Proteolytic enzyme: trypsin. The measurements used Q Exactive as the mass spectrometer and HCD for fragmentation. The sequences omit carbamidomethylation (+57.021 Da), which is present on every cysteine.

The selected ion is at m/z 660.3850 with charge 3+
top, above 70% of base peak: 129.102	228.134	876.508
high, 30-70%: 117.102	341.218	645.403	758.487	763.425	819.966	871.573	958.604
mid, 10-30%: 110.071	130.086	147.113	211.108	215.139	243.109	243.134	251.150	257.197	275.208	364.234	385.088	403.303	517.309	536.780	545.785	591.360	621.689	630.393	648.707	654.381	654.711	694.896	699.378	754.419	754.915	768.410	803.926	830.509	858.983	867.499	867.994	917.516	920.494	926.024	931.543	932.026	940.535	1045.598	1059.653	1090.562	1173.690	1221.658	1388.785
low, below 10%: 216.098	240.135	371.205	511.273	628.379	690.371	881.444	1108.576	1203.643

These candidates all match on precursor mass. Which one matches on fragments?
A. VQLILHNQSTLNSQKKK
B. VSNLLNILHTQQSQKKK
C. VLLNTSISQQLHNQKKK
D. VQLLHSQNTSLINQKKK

D
b and y ions that find a matching peak: 10 for A, 4 for B, 6 for C and 22 for D.

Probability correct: 0.99
Peaks accounted for: b2 at 228.134, y1-H2O at 129.102, y15²⁺ at 876.508, y13²⁺ at 763.425, y5 at 645.403, y6 at 758.487, b3 at 341.218, y8 at 958.604, y14²⁺ at 819.966, y7 at 871.573, y15-NH3²⁺ at 867.994, parent-NH3³⁺ at 654.711, immonium H at 110.071, b2-NH3 at 211.108, y1 at 147.113, y2 at 275.208, y12²⁺ at 694.896, y16-NH3²⁺ at 932.026, y12 at 1388.785, y13-NH3²⁺ at 754.915, y15-H2O²⁺ at 867.499, parent-H2O³⁺ at 654.381, y13-H2O²⁺ at 754.419, int. QN at 243.109, b10-H2O at 1090.562, y1-NH3 at 130.086, y16²⁺ at 940.535, int. LLH at 364.234, y10 at 1173.690, y9 at 1059.653, b8 at 920.494, int. LH at 251.150, b11 at 1221.658, y2-H2O at 257.197, b5 at 591.360, y3 at 403.303, b10-H2O²⁺ at 545.785, b10 at 1108.576, b9²⁺ at 511.273, int. SQ at 216.098, y5-NH3 at 628.379, b11-H2O at 1203.643, int. NQK at 371.205